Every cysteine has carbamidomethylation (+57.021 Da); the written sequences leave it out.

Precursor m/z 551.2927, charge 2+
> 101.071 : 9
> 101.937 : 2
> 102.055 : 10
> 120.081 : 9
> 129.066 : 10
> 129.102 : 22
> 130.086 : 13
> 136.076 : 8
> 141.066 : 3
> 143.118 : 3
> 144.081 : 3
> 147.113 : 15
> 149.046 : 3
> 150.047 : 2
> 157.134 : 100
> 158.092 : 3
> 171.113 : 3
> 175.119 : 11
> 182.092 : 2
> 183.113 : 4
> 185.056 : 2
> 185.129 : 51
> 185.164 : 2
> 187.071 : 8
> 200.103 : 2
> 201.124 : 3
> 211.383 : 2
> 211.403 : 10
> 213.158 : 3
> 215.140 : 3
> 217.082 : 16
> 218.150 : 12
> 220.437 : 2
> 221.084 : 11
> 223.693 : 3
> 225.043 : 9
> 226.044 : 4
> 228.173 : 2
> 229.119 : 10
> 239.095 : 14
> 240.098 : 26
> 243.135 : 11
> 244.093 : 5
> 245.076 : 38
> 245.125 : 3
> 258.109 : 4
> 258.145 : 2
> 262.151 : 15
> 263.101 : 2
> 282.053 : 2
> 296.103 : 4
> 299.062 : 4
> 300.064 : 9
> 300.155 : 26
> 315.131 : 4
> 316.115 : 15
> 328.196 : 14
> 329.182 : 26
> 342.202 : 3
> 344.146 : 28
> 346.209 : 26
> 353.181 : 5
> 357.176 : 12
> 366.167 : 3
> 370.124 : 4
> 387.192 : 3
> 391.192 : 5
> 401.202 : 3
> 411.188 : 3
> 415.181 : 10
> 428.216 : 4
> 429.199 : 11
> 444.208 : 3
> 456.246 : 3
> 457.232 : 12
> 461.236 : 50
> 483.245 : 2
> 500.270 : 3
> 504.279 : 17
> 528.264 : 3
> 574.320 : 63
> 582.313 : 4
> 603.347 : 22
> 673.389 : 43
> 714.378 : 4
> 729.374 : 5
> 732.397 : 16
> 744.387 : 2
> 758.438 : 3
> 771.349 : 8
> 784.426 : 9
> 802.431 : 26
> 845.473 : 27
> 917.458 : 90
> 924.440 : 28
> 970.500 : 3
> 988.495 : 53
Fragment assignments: y1 +K (147.113); y2 +A (218.150); y3 +Q (346.209); y4 +D (461.236); y5 +L (574.320); y6 +V (673.389); y7 +E (802.431); y8 +D (917.458); y9 +A (988.495); b2 +LA (185.129); b3 +D (300.155); b4 +E (429.199); b5 +V (528.264); y1-H2O (129.102); y1-NH3 (130.086); y2-NH3 (201.124); y3-NH3 (329.182); y4-NH3 (444.208); y6-H2O^2 (328.196); y7-H2O (784.426); b4-H2O (411.188); a2 (157.134); a4 (401.202); a5 (500.270); int. VL-CO (185.164); int. AD (187.071); int. QA (200.103); int. VL (213.158); int. DE-CO (217.082); int. EV (229.119); int. DQ (244.093); int. DE (245.076); int. DQA (315.131); int. ADE (316.115); int. EVL (342.202); int. DEV (344.146); int. LDQ (357.176); int. ADEV (415.181); int. LDQA (428.216); int. VLDQ (456.246); int. DEVL (457.232); immonium Q (101.071); immonium E (102.055)
Sequence: LADEVLDQAK
Estimated confidence: confident
Modified residues: none
Mass error: -0.5 ppm
Explained intensity: 70%
Cleavages seen: 9 of 9
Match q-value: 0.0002
Protein: ATP-dependent zinc metalloprotease FtsH (ftsH2, Q181G0)
Residues: 92-101
Taxon: Clostridioides difficile

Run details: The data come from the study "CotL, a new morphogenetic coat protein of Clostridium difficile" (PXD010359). Organism of origin: Clostridioides difficile 630. The sample: strain: 630; material: spores; extract: total spore proteins, urea 8 M. Proteins were cut into peptides with trypsin. Data were collected with HCD fragmentation on Q Exactive HF.